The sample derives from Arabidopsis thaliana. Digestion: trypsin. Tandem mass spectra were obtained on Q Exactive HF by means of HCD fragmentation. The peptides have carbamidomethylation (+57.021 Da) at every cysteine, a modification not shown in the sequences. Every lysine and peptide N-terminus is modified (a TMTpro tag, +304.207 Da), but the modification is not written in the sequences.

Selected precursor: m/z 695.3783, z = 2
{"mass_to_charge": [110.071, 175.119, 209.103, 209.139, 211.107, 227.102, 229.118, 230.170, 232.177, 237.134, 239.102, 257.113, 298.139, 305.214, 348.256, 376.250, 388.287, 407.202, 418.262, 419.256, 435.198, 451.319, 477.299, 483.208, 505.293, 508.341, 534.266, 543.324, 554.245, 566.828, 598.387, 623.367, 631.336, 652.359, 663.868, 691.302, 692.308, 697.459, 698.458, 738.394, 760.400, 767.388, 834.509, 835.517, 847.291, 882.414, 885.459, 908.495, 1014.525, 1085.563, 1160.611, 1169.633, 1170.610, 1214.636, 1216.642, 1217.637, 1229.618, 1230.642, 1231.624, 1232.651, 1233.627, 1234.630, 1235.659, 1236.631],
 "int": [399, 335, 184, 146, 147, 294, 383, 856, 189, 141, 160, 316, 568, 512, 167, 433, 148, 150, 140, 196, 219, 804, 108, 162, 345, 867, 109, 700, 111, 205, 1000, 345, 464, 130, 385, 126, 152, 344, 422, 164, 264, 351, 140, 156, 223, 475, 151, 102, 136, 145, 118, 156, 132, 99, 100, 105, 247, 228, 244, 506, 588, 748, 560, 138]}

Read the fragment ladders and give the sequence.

The neutral mass is 1388.742 Da for the 2+ precursor at m/z 695.3783.

y series, reading in from the C-terminus, initial value water plus a proton (19.018):
y1 451.319: +432.301 = K(+304.21)
y2 508.341: +57.022 = G
y3 623.367: +115.026 = D
y4 738.394: +115.027 = D
y5 885.459: +147.065 = F
Step from the last y ion to MH+: 504.29 = tentatively A + E, after taking off the terminal +304.21, order unknown

b ions in order from the N-terminus, measured from a proton (1.007):
b1 376.250: +375.243 = A with the terminal +304.21
b2 505.293: +129.043 = E
b3 652.359: +147.066 = F
b4 767.388: +115.029 = D
b5 882.414: +115.026 = D
Between the last b ion and the whole peptide (MH+ - H2O): 489.32 = tentatively G + K(+304.21), order unknown

The matched peptide is AEFDDGK, calculated mass 1388.743 Da.

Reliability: very high
Ions assigned: 451.319 (y1 +K), 508.341 (y2 +G), 623.367 (y3 +D), 738.394 (y4 +D), 885.459 (y5 +F), 376.250 (b1 +A), 505.293 (b2 +E), 652.359 (b3 +F), 767.388 (b4 +D), 882.414 (b5 +D), 348.256 (a1), 477.299 (a2), 305.214 (tag ion)